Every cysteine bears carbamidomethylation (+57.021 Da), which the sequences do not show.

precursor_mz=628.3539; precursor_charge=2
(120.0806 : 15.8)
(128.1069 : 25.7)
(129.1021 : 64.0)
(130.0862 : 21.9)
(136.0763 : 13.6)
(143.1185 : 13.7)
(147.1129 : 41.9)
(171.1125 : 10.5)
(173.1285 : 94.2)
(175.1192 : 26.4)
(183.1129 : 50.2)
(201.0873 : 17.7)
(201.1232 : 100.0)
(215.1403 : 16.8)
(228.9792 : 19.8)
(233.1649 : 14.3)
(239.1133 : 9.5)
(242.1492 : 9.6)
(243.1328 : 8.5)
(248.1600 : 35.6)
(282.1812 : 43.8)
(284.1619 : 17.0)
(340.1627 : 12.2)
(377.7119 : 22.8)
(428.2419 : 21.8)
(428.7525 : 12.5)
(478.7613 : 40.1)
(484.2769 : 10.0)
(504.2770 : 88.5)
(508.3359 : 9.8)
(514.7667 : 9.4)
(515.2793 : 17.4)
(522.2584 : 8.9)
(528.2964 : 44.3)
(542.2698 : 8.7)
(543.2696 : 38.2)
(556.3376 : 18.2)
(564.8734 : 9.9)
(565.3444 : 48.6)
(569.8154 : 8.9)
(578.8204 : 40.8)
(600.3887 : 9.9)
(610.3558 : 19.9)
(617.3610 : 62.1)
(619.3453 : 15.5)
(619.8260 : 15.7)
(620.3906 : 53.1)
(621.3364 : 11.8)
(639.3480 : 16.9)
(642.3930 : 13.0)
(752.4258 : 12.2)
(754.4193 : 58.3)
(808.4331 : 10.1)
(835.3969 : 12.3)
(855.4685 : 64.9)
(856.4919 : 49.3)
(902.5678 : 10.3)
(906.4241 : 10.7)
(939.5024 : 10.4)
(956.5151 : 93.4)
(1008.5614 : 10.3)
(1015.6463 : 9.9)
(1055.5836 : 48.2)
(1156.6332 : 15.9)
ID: VTVTTHIGAQTK (99%)
Error: +0.0 ppm | Explained intensity: 67% | Bond coverage: 9 of 11 | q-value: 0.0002 | Order not fixed by the main ion series: G8-Q10
Labelled peaks: 147.1129 y1 | 248.1600 y2 | 504.2770 y5 | 617.3610 y6 | 754.4193 y7 | 377.7119 y7^2 | 855.4685 y8 | 428.2419 y8^2 | 956.5151 y9 | 478.7613 y9^2 | 1055.5836 y10 | 528.2964 y10^2 | 1156.6332 y11 | 578.8204 y11^2 | 201.1232 b2 | 639.3480 b6 | 752.4258 b7 | 129.1021 y1-H2O | 130.0862 y1-NH3 | 569.8154 y11-H2O^2 | 183.1129 b2-H2O | 282.1812 b3-H2O | 484.2769 b5-H2O | 621.3364 b6-H2O | 173.1285 a2 | 619.3453 precursor-H2O^2 | 143.1185 internal IG-CO | 171.1125 internal IG | 239.1133 internal TH | 242.1492 internal IGA | 340.1627 internal TTH

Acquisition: Experimental condition: organism: Metallosphaera javensis and Candidatus Micrarchaeota ARM-1; material: whole cells; treatment: co-culture with symbiont ARM-1. The digesting enzyme was trypsin. Fragmentation: HCD; instrument: Orbitrap Exploris 480.